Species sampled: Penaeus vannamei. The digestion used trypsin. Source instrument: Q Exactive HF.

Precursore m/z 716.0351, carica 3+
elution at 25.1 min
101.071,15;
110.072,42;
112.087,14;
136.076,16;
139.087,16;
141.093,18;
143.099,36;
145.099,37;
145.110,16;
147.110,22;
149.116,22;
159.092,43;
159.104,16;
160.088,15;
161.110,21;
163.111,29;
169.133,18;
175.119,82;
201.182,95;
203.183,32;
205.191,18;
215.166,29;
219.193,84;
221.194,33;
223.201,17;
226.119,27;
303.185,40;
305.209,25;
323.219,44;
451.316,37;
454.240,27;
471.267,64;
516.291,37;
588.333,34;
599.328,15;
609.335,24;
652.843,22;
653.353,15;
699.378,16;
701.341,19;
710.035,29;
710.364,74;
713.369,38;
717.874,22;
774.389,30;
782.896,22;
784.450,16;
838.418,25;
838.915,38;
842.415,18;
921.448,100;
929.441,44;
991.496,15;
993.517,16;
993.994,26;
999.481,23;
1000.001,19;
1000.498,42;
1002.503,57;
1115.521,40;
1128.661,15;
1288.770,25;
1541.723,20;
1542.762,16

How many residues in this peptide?
Peptide length = 16 residues.

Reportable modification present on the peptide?
Yes. Modification(s): an iTRAQ 8-plex tag on the N-terminus.

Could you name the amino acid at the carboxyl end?
Arginine, i.e. R.

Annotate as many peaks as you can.
175.119 [y1], 471.267 [y4], 599.328 [y5], 713.369 [y6], 842.415 [y7], 929.441 [y8], 1115.521 [y9], 1541.723 [y13], 303.185 [b3^2], 516.291 [b7^2], 609.335 [b8^2], 652.843 [b9^2], 774.389 [b11^2], 838.418 [b12^2], 454.240 [y4-NH3], 588.333 [b3-NH3], 784.450 [b5-NH3], 710.035 [precursor-H2O^3], 710.364 [precursor-NH3^3], 101.071 [immonium Q], 112.087 [immonium R-NH3], 159.092 [immonium W], 838.915 [b12^2+i]

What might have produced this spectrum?
- [iTRAQ8plex]-SGRPVTEWSENQPQAR	0.99

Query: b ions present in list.
b3, b7, b8, b9, b11 and b12.